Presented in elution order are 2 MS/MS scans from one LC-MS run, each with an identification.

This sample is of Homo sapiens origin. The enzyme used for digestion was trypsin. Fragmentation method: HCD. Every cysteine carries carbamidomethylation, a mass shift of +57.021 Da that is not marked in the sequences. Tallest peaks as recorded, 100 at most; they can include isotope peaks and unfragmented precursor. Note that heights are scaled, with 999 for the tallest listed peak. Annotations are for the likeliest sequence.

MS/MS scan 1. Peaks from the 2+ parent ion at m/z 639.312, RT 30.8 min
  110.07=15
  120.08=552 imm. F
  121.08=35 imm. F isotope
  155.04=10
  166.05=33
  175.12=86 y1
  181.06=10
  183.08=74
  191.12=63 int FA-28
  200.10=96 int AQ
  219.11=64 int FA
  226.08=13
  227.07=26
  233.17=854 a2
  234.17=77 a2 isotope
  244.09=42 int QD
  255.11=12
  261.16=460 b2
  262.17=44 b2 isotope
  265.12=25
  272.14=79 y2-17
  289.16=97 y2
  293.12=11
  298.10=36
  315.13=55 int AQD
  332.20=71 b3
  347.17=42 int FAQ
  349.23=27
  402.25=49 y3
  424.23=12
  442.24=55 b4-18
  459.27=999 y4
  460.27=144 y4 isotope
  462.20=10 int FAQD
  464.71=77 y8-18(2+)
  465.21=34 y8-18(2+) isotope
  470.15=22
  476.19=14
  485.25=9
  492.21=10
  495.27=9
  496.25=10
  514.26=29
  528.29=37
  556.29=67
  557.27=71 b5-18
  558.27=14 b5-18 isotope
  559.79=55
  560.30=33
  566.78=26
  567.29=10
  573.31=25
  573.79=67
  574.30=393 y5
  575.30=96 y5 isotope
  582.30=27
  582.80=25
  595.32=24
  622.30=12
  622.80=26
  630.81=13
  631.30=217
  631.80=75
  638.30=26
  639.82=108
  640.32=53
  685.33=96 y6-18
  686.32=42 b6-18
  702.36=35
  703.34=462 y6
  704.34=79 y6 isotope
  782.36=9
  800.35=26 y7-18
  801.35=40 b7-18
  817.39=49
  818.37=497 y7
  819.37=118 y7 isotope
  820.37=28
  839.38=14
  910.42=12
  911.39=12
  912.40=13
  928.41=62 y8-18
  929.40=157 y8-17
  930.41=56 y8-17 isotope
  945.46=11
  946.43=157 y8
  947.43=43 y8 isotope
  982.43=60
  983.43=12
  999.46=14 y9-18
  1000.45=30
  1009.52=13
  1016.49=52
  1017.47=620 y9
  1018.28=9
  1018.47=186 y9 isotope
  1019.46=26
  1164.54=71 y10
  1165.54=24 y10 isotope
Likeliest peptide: IFAQDEN(deam)GINR
Match confidence: very strong, 99%
Calculated monoisotopic mass: 1276.6048 Da
Measured neutral mass: 1276.609 Da

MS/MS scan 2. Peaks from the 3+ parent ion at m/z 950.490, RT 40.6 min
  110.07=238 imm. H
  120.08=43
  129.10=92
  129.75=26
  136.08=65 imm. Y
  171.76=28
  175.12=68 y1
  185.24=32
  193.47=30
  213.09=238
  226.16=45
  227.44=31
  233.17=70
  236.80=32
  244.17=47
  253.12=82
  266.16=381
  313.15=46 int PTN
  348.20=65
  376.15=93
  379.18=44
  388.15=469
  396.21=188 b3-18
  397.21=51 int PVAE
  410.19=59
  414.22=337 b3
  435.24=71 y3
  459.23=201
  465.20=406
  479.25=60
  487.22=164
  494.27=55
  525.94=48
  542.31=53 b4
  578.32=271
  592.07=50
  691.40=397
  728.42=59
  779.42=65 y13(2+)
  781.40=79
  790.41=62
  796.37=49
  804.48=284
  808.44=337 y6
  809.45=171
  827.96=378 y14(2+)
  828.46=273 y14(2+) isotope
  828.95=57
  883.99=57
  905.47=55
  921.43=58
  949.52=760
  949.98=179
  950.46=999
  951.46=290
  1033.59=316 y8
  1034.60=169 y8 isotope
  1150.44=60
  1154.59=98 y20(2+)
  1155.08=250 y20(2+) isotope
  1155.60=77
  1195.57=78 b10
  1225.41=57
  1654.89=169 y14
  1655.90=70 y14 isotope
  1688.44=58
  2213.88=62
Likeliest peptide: YIHKPTNPDEPPVAEQPKPLYPYR
Match confidence: strong, 90%
Calculated monoisotopic mass: 2848.4548 Da
Measured neutral mass: 2848.448 Da